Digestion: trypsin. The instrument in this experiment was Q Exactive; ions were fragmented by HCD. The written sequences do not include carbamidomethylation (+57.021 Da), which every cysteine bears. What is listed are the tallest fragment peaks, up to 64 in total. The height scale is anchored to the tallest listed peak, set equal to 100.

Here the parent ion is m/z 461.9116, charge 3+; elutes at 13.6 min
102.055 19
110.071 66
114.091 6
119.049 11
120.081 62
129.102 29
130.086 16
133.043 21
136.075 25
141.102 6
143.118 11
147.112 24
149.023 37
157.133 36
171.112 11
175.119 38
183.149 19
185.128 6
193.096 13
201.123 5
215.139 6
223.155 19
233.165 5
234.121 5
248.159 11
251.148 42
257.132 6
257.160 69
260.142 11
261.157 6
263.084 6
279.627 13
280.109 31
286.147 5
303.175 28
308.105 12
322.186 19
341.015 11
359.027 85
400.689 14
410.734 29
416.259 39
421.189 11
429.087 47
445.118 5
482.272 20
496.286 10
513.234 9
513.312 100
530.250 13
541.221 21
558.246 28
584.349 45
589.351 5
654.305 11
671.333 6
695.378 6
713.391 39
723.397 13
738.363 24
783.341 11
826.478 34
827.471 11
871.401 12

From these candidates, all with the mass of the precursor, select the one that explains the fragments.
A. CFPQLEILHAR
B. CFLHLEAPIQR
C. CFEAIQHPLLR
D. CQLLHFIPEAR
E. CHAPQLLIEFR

Candidate B: CFLHLEAPIQR.

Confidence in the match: almost certain, 99%
Peak annotations:
immonium E 102.055
immonium H 110.071
immonium F 120.081
a_1 133.043
y_1 175.119
internal LH-CO 223.155
internal FL-CO 233.165
internal LH 251.148
y_4²⁺ 257.160
internal FL 261.157
b_4²⁺ 279.627
a_2 280.109
y_2-NH3 286.147
y_2 303.175
b_2 308.105
b_6²⁺ 400.689
y_3 416.259
b_3 421.189
y_8²⁺ 482.272
y_4-NH3 496.286
y_4 513.312
a_4 530.250
b_4 558.246
y_5 584.349
b_5 671.333
y_6-H2O 695.378
y_6 713.391
y_7 826.478
b_7 871.401